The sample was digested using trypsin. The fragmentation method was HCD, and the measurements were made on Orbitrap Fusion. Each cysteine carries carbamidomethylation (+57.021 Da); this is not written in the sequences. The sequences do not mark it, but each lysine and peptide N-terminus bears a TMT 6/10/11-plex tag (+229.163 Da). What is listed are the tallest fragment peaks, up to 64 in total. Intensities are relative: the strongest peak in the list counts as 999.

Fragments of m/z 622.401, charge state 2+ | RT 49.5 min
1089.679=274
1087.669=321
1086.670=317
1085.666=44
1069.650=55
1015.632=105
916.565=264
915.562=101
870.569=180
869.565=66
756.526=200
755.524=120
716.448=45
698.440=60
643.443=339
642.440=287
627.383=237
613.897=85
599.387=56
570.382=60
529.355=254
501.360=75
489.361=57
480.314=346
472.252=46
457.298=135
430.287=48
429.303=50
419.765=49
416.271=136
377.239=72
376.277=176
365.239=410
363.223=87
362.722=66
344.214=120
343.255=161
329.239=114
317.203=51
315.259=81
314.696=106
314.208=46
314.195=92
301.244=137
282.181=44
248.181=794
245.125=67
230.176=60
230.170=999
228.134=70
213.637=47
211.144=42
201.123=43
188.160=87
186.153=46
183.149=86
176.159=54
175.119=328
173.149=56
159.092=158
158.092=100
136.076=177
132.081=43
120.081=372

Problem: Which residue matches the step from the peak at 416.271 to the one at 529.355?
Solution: Measured gap 113.084 versus residue mass 113.084: a match to leucine or isoleucine (L/I).

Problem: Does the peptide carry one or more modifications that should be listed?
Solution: No, none.

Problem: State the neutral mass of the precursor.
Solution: Neutral mass: 1242.787 Da; formula: (m/z − 1.00728) × 2.

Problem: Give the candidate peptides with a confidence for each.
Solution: VSLLLNLSR (confidence 0.99)

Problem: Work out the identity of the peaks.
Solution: 158.09 (y1-NH3) | 175.12 (y1) | 230.17 (cleaved tag) | 245.13 (y2-NH3) | 301.24 (a1) | 329.24 (b1) | 416.27 (b2) | 472.25 (y4-NH3) | 501.36 (a3) | 529.36 (b3) | 642.44 (b4) | 755.52 (b5) | 869.57 (b6) | 915.56 (y8)

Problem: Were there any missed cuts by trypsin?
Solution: Zero missed sites.

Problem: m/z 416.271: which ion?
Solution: You are looking at b2 at m/z 416.271, which corresponds to the first 2 residues (VS), charge 1+.